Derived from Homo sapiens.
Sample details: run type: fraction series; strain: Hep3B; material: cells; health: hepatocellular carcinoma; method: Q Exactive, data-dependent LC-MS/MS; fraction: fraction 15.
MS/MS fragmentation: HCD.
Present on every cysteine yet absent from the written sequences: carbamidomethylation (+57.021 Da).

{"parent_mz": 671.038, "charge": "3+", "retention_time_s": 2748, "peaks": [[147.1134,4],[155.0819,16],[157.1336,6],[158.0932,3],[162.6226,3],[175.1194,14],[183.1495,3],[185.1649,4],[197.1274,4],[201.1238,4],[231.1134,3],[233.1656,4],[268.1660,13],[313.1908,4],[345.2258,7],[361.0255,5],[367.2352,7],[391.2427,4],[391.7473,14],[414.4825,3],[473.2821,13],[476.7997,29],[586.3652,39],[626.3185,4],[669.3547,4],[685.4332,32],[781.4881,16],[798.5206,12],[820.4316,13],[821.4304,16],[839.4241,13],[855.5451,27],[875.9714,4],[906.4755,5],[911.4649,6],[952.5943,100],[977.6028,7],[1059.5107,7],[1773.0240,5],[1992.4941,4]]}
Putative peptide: ALQQDLTSMAPGLVIQAVR 99%
Modifications: none | Formula: C87H151N25O27S | Matched intensity: 76% | Source protein: Erlin-2 (ERLIN2, O94905) | Position in protein: 151-169 | Species: Homo sapiens | Measured neutral mass: 2010.092 Da | Residues the ladder does not order: A1-Q3, Q4-L6, T7-A10, A17-V18
Annotated peaks: 155.08 int PG; 157.13 a_2; 158.09 y_1-NH3; 175.12 y_1; 268.17 int PGL; 313.19 b_3; 345.23 y_3; 367.24 int PGLV; 391.24 y_7-NH3²⁺; 473.28 y_4; 476.80 y_9²⁺; 586.37 y_5; 669.35 b_6; 685.43 y_6; 781.49 y_7-NH3; 798.52 y_7; 839.42 b_8-H2O; 855.55 y_8; 952.59 y_9; 1059.51 b_10